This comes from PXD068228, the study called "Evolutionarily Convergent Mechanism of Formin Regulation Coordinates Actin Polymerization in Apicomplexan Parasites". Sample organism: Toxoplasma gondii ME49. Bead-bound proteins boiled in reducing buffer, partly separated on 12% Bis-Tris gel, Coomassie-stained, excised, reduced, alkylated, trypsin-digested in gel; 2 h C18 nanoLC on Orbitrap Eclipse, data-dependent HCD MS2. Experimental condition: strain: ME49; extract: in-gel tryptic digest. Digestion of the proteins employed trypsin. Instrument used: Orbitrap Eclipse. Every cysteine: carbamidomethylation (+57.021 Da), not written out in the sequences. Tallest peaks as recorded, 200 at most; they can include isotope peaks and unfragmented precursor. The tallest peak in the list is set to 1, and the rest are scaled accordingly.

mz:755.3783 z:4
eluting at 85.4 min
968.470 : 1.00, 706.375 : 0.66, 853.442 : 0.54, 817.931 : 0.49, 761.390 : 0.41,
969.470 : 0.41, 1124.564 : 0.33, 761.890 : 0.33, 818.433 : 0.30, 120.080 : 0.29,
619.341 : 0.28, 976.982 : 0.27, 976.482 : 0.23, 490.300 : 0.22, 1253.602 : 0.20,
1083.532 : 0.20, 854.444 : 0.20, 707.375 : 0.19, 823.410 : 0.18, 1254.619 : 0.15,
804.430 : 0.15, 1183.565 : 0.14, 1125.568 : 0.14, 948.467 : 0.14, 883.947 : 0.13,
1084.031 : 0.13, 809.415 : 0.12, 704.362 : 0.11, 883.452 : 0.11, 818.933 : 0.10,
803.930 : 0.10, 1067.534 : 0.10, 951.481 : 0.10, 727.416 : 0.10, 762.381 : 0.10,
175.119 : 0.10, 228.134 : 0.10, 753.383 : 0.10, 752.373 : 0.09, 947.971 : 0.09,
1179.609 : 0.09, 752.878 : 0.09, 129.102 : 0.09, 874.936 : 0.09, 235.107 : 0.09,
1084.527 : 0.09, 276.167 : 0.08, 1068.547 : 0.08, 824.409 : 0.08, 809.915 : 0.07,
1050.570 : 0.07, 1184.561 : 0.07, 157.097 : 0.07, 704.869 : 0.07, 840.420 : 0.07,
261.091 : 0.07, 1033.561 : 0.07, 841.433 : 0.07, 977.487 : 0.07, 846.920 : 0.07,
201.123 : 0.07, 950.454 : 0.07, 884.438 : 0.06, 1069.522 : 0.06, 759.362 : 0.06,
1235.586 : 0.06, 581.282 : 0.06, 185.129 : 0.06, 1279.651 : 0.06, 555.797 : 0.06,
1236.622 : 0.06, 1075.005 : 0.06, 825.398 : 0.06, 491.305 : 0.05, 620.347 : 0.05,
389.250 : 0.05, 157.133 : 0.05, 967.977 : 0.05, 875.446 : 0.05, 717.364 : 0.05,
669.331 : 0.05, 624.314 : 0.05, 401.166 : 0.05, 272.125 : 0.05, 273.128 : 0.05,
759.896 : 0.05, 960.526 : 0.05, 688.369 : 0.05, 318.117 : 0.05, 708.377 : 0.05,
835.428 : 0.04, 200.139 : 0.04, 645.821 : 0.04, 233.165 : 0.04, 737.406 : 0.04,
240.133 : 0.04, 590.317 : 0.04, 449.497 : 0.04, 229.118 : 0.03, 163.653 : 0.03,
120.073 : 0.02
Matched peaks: 175.119 = y1 +R; 276.167 = y2 +T; 389.250 = y3 +L; 490.300 = y4 +T; 619.341 = y5 +E; 706.375 = y6 +S; 853.442 = y7 +F; 968.470 = y8 +D; 1067.534 = y9 +V; 1124.564 = y10 +G; 1253.602 = y11 +E; 185.129 = b2 +AL; 624.314 = b6; 752.373 = b7 +Q; 823.410 = b8 +A; 1050.570 = b10 +KV; 1179.609 = b11 +E; 590.317 = b11++; 704.362 = b13++ +VE; 761.390 = b14++ +N; 817.931 = b15++ +L; 883.452 = b16++ +M; 947.971 = b17++ +E; 976.482 = b18++ +G; 1083.532 = b20++ +VD; 688.369 = y6-H2O; 835.428 = y7-H2O; 950.454 = y8-H2O; 1235.586 = y11-H2O; 809.415 = b15-NH3++; 874.936 = b16-NH3++; 967.977 = b18-NH3++; 1075.005 = b20-NH3++; 157.133 = a2; 129.102 = int. GV-CO; 157.097 = int. GV; 200.139 = int. AK; 201.123 = int. LS; 228.134 = int. NL; 229.118 = int. VE; 235.107 = int. FS; 261.091 = int. ME; 272.125 = int. GVD; 401.166 = int. EGVD; 120.080 = Imm-F; 491.305 = y4 M+1; 620.347 = y5 M+1; 704.869 = b13++ M+1; 707.375 = y6 M+1; 708.377 = y6 M+2; 761.890 = b14++ M+1; 809.915 = b15-NH3++ M+1; 818.433 = b15++ M+1; 818.933 = b15++ M+2; 824.409 = b8 M+1; 854.444 = y7 M+1; 883.947 = b16++ M+1; 948.467 = b17++ M+1; 969.470 = y8 M+1; 976.982 = b18++ M+1; 977.487 = b18++ M+2; 1084.031 = b20++ M+1; 1084.527 = b20++ M+2; 1125.568 = y10 M+1
Call: ALSSQHQAKVEVENLMEGVDFSETLTR
Confidence: almost certain
Formula: C128H208N36O46S
Precursor error: +2.5 ppm
Bonds covered: 20 of 26
Protein: Chaperonin protein BiP (TGME49_311720, A0A125YJG5)
Protein positions: 306-332
Taxon: Toxoplasma gondii
Residues the ladder does not order: A1-L2, S3-H6, K9-V10, V12-E13